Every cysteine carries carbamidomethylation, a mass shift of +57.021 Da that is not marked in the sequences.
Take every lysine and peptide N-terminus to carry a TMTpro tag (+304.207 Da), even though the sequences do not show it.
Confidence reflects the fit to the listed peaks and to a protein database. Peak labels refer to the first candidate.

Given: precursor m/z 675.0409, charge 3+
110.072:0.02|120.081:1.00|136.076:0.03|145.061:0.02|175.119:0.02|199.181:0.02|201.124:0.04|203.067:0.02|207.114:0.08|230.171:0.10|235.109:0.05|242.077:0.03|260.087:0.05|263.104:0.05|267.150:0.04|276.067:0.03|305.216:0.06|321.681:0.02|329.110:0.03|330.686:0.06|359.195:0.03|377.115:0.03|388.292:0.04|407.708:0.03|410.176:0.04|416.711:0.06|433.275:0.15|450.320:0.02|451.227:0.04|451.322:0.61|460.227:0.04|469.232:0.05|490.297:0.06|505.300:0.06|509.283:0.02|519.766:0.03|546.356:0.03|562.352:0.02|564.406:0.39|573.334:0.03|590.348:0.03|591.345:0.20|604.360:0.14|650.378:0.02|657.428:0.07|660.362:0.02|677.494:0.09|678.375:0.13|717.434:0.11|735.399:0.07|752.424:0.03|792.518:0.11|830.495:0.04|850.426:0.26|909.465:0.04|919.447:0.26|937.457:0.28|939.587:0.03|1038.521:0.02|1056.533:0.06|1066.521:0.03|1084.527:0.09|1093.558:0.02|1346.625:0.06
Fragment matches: y_1 (451.322); y_2 (564.406); y_3 (677.494); y_4 (792.518); y_5 (939.587); b_1 (433.275); b_2 (490.297); b_3 (591.345); b_4 (678.375); b_5 (735.399); b_6 (850.426); b_7 (937.457); b_8 (1084.527); b_10 (1346.625); b_3-H2O (573.334); b_4-H2O (660.362); b_7-H2O (919.447); b_8-H2O (1066.521); a_4 (650.378); a_7 (909.465); a_8 (1056.533); int(SG) (145.061); int(DS) (203.067); int(SF-CO) (207.114); int(SF) (235.109); int(SGD-H2O) (242.077); int(SGD) (260.087); int(FD) (263.104); int(FFD) (410.176); immonium F (120.081); intact tag (305.216)
Hits:
1. QGTSGDSFFDLLK	99%
PTMs: only the fixed ones | Theoretical neutral mass: 2022.0919 Da | Precursor mass error: +4.4 ppm | Share of listed intensity explained: 76% | Bond coverage: 12 of 12 | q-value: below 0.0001 | Protein match: Signal-induced proliferation-associated 1-like protein 1 (Sipa1l1, Q8C0T5) | Order not shown by the fragments: none

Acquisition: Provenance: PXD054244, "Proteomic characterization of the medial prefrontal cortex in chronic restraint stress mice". This one is from Mus musculus. Experimental condition: material: medial prefrontal cortex. Proteins were subjected to digestion with trypsin. Acquisition instrument: Orbitrap Fusion Lumos.